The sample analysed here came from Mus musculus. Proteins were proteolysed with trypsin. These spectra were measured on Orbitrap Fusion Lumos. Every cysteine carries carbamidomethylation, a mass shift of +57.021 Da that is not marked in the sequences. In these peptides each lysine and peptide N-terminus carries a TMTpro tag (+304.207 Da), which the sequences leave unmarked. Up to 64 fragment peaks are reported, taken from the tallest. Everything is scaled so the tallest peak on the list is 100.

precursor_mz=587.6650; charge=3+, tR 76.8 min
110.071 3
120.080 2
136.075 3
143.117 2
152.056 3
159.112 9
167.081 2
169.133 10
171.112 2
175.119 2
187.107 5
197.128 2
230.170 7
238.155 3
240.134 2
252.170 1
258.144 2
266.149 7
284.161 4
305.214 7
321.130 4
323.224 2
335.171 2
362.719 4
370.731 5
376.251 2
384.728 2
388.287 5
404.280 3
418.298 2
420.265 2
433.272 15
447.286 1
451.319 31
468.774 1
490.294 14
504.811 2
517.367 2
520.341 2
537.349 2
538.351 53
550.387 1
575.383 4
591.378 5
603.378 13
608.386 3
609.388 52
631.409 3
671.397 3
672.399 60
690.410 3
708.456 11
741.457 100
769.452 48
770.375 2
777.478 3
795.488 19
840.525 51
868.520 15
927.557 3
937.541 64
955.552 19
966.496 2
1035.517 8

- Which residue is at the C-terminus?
  K = lysine.

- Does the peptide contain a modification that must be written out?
  Yes. Modification entry: phosphorylation on S4.

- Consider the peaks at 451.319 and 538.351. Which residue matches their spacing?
  The residue matching the gap of 87.032 is serine (S), residue mass 87.032.

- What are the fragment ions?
  - y1+, 451.319
- y2+, 538.351
- y3+, 609.388
- y4+, 708.456
- y5+, 795.488
- b1+, 433.272
- b2+, 490.294
- b3+, 603.378
- b4+, 770.375
- b6+, 966.496
- y2-H2O+, 520.341
- y3-H2O+, 591.378
- y5-H2O+, 777.478
- b4-H3PO4+, 672.399
- b5-H3PO4+, 769.452
- b6-H3PO4+, 868.520
- b7-H3PO4+, 955.552
- b7-H2O+, 1035.517
- a3+, 575.383
- int. GL-CO, 143.117
- int. VS-CO, 159.112
- int. PV-CO, 169.133
- int. GL, 171.112
- int. VS, 187.107
- int. PV, 197.128
- int. SVA-H2O, 240.134
- int. SVA, 258.144
- int. PVS-H2O, 266.149
- int. PVS, 284.161
- intact tag, 305.214

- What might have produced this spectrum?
  QGLS(ph)PVSVASK (confidence 0.99)

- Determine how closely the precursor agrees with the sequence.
  The calculated m/z is 587.6650, so the error is +0.1 ppm.